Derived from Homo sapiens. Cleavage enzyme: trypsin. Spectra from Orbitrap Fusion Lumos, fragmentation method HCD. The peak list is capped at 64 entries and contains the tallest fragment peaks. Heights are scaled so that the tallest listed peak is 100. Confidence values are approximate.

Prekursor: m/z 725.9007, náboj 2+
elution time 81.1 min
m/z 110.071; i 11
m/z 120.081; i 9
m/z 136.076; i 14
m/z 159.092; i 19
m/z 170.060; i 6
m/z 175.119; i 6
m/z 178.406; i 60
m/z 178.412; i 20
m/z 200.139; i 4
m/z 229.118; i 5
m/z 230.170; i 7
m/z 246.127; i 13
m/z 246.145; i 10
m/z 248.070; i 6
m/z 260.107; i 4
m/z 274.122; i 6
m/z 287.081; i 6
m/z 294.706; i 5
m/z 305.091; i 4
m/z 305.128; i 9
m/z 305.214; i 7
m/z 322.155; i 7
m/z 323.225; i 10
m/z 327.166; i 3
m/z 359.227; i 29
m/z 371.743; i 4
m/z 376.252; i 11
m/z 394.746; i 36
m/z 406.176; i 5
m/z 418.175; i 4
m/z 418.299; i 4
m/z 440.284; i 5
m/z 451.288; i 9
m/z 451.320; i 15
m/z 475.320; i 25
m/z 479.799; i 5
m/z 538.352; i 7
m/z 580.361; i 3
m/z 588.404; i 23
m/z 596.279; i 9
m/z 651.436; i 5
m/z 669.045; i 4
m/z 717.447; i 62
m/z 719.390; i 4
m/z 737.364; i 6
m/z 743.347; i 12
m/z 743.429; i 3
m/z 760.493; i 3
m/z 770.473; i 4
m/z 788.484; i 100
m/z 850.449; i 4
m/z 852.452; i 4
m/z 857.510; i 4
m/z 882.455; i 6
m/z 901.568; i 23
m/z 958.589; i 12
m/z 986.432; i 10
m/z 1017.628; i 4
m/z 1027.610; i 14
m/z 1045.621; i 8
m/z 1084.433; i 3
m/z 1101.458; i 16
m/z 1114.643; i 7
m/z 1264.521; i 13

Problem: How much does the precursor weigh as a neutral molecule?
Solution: Evaluating 2 × (m/z − 1.00728) gives 1449.787 Da.

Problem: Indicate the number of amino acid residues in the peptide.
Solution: Its length is 11 residues.

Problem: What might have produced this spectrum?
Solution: (tmtpro)-AVLEALGSC(cam)LN [99%]

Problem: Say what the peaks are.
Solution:
mz,ion
246.15,y2 +LN
406.18,y3 +C(cam)
376.25,b1 +(tmtpro)-A
475.32,b2 +V
588.40,b3 +L
717.45,b4 +E
788.48,b5 +A
901.57,b6 +L
958.59,b7 +G
1045.62,b8 +S
229.12,y2-17
770.47,b5-18
1027.61,b8-18
760.49,a5
1017.63,a8
287.08,internal-GSC(cam)-18
305.09,internal-GSC(cam)
418.18,internal-LGSC(cam)
305.21,whole tag

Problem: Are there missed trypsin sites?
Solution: Missed cleavages: none.

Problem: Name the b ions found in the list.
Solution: b1, b2, b3, b4, b5, b6, b7 and b8.